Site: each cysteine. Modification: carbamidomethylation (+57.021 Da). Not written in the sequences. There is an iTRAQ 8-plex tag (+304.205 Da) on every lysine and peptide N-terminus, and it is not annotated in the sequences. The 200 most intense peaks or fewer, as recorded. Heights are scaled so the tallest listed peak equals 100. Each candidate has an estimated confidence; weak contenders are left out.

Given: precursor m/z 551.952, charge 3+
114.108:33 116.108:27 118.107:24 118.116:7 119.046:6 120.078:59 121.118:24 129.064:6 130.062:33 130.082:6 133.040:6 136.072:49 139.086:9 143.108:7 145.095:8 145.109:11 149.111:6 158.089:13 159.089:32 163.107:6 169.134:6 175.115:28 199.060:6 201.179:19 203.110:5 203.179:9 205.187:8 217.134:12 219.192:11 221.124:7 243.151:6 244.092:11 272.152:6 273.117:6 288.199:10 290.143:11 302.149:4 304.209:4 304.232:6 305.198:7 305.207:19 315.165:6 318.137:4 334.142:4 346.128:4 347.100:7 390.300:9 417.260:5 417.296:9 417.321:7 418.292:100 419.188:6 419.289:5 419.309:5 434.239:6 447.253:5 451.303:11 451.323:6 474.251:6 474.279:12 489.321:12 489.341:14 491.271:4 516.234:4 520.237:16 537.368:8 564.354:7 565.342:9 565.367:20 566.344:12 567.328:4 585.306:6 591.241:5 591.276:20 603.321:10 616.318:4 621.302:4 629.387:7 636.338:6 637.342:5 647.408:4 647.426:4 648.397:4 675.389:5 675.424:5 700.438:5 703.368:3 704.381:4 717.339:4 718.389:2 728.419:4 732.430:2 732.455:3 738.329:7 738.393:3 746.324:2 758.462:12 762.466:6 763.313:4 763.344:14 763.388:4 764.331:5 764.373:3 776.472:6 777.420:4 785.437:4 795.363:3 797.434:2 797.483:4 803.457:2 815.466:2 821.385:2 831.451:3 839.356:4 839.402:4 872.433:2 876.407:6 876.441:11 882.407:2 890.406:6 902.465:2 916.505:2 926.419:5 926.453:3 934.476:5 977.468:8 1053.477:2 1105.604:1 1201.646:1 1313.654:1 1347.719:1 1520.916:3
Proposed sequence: LFYSTFATEDR [0.99]
PTMs: only the fixed ones | Theoretical neutral mass: 1652.8353 Da | Cleavages seen: 10 of 10 | Neutral mass: 1652.834 Da
Peak identities: 114.11 is tag reporter, 116.11 is tag reporter, 118.11 is tag reporter, 118.12 is tag reporter, 121.12 is tag reporter, 175.12 is y1, 273.12 is y2-NH3, 290.14 is y2, 390.30 is a1, 418.29 is b1, 419.19 is y3, 520.24 is y4, 537.37 is a2, 565.37 is b2, 591.28 is y5, 700.44 is a3, 728.42 is b3, 738.33 is y6, 797.43 is b4-H2O, 815.47 is b4, 821.39 is y7-H2O, 839.40 is y7, 916.51 is b5, 926.42 is y8

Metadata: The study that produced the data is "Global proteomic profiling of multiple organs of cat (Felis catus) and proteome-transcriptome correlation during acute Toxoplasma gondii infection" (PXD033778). Source species: Felis catus. The sample: time: 7 days post-infection. The peptides result from digestion with trypsin. Mass spectrometer used: TripleTOF 5600.